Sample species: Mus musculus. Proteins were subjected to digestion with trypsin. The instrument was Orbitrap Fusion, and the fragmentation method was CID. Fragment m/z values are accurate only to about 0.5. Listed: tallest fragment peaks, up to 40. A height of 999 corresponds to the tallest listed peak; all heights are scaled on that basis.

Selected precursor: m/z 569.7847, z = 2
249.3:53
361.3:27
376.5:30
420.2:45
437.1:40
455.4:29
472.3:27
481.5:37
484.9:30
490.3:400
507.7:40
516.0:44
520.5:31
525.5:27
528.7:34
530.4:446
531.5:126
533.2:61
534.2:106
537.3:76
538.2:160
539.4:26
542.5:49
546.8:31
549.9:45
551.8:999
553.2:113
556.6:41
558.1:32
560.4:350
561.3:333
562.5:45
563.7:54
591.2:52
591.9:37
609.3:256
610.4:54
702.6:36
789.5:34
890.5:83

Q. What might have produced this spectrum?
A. TM(+15.99)TSGDPGK(+229.16)
Match confidence: confident
Other candidates: -

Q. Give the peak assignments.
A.
* 530.4 = y3
* 560.4 = precursor-H2O++
* 609.3 = b6
* 531.5 = y3 isotope
* 890.5 = y7
* 610.4 = b6 isotope
* 591.2 = b6-H2O
* 789.5 = y6

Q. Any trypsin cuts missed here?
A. There are none.